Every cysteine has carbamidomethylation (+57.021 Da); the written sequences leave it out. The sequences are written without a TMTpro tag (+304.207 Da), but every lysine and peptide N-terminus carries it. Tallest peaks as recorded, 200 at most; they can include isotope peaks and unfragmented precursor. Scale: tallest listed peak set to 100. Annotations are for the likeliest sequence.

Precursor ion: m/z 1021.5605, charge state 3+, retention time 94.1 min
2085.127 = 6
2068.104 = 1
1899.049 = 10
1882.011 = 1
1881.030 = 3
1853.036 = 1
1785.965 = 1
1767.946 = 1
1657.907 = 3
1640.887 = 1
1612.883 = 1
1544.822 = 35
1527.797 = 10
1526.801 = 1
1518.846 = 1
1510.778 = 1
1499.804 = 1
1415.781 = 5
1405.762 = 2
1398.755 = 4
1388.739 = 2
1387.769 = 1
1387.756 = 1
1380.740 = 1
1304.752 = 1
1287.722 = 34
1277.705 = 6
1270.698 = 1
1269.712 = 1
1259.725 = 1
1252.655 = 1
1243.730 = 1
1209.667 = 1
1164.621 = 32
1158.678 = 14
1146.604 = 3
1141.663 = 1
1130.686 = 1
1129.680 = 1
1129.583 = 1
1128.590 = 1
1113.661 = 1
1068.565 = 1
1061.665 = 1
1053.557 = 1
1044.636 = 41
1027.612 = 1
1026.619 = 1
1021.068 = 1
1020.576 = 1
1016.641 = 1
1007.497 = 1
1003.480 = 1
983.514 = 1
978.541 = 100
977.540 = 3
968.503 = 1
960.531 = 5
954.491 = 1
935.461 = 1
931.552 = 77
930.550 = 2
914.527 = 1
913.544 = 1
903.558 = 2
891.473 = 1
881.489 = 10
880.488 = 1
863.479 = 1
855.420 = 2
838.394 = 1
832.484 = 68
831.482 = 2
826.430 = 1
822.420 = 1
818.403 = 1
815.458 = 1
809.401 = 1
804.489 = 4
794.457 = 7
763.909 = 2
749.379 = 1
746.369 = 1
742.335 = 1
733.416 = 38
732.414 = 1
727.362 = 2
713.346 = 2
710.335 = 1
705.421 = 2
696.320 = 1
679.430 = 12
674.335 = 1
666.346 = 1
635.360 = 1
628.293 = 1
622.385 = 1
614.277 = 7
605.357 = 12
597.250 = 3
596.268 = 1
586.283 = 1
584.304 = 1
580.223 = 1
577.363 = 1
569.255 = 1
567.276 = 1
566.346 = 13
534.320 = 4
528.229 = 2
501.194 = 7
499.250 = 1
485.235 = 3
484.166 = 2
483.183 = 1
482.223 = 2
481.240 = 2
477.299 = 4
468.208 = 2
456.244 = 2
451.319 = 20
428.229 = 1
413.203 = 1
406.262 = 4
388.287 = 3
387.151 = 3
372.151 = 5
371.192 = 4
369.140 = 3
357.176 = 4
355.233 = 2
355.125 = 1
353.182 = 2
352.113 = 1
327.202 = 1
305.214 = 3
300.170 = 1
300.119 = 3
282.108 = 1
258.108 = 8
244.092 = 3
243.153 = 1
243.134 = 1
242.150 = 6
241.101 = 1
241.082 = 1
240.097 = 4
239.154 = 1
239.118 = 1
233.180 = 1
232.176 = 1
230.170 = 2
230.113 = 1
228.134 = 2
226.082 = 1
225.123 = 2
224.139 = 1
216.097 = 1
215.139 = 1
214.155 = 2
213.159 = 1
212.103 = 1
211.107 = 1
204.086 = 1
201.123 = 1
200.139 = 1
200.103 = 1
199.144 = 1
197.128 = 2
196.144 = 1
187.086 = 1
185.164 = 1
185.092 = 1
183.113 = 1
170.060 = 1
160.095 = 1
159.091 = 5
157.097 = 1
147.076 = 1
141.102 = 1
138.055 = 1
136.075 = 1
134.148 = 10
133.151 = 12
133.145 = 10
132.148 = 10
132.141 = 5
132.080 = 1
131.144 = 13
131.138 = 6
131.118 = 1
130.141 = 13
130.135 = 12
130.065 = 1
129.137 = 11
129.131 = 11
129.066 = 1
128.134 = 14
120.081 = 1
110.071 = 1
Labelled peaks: y6 (978.541), b7 (931.552), b6 (832.484), b8 (1044.636), b5 (733.416), b12 (1544.822), b10 (1287.722), y7 (1164.621), y1 (451.319), reporter (128.134), b9 (1158.678), reporter (130.141), y2 (566.346), reporter (131.144), y3 (679.430), reporter (133.151), reporter (130.135), b4 (605.357), reporter (129.131), reporter (129.137), reporter (133.145), b15 (1899.049), reporter (134.148), b12-17 (1527.797), y5 (881.489), reporter (132.148), int(EQ) (258.108), y4 (794.457), int(NEQE) (501.194), reporter (131.138), y8 (1277.705), int(LQ) (242.150), b16 (2085.127), reporter (132.141), y6-18 (960.531), imm(W) (159.091), b11 (1415.781), int(NEQ) (372.151), b1 (406.262), int(QEL) (371.192), a6 (804.489), b11-17 (1398.755), b3 (534.320), b2 (477.299), int(LNE) (357.176), int(EQ-18) (240.097), y7-18 (1146.604), int(NE) (244.092), int(EQE-18) (369.140), b13 (1657.907), tag ion (305.214), int(PSD) (300.119), b15-18 (1881.030), int(LNEQ) (485.235), int(EQE) (387.151), a7 (903.558), int(QV) (228.134), int(QEL-18) (353.182), int(PSDLD) (528.229), a5 (705.421), y9-17 (1388.739), int(LQ-28) (214.155), int(EL-18) (225.123), int(VLNE) (456.244), int(LQL) (355.233), y9 (1405.762), b13-17 (1640.887), int(AG) (129.066), int(QELQ) (499.250), b10-17 (1270.698), b7-17 (914.527), int(QVV) (327.202), b14-18 (1767.946), y5-18 (863.479), a8 (1016.641), int(PS) (185.092), int(QLW) (428.229), int(NE-18) (226.082), b16-17 (2068.104), a9 (1130.686), int(PS-28) (157.097), a4 (577.363), a10 (1259.725), int(PSDL) (413.203), y10 (1518.846), int(LW) (300.170), b6-17 (815.458), int(EQ-28) (230.113), b14 (1785.965), int(EL) (243.134), int(NE-28) (216.097), int(PSD-18) (282.108), int(VL) (213.159), int(EL-28) (215.139), int(VL-28) (185.164), b8-18 (1026.619), b12-18 (1526.801), int(LQ) iso1 (243.153), b7-18 (913.544), y9-18 (1387.756), int(VV) (199.144), imm(W) iso1 (160.095), int(AQ) (200.103), b10-18 (1269.712), int(QV-28) (200.139), int(EQ-18) iso1 (241.101)
Best hit: TAGAQVVLNEQELQLWPSDLDK
Confidence in the match: 99%
Close rivals: none found
Precursor mass error: +0.5 ppm
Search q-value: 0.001
Source protein: 2',3'-cyclic-nucleotide 3'-phosphodiesterase (Cnp, P13233)

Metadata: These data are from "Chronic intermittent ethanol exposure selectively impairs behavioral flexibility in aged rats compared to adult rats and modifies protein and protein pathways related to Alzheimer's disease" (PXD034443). Source species: Rattus norvegicus. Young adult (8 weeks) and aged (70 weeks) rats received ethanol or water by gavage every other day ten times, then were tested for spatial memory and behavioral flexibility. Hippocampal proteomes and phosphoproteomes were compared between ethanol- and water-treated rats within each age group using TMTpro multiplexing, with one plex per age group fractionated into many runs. Recorded for this sample: material: hippocampus; time: aged (70 weeks old at start); tmt mix: ethanol gavage and water gavage rats; fraction: 23. Proteins were cut into peptides with trypsin. Mass spectrometer: Q Exactive HF.